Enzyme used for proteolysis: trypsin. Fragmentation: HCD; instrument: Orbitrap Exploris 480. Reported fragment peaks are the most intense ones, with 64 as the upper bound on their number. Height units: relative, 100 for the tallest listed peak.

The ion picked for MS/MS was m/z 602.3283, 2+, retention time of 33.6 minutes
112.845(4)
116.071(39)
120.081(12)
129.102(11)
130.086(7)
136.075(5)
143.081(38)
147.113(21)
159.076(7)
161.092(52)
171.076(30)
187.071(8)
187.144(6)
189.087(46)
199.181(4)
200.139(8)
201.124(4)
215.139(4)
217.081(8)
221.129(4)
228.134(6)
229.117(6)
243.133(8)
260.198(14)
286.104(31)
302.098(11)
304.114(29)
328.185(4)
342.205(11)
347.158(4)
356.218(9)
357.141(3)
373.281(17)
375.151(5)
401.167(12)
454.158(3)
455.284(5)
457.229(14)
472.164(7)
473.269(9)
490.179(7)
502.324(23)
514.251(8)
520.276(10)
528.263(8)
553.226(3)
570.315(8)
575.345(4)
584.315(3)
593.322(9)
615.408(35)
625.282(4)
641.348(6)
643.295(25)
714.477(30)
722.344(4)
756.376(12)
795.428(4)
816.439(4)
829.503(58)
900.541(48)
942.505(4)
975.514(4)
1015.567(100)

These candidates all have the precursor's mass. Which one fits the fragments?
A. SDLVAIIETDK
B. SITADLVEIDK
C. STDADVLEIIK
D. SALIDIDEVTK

(C)

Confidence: confident
Marked peaks: {"y1-H2O": 129.102, "y1-NH3": 130.086, "y1": 147.113, "DA-CO internal": 159.076, "a2": 161.092, "b2-H2O": 171.076, "DA internal": 187.071, "b2": 189.087, "LE-CO internal": 215.139, "TD internal": 217.081, "LE internal": 243.133, "y2": 260.198, "b3-H2O": 286.104, "DAD internal": 302.098, "b3": 304.114, "DVL internal": 328.185, "VLE internal": 342.205, "a4": 347.158, "LEI internal": 356.218, "b4-H2O": 357.141, "y3": 373.281, "b4": 375.151, "DADV internal": 401.167, "VLEI internal": 455.284, "DVLE internal": 457.229, "b5-H2O": 472.164, "b5": 490.179, "y4": 502.324, "parent-H2O++": 593.322, "y5": 615.408, "y6": 714.477, "y7": 829.503, "y8": 900.541, "y9": 1015.567}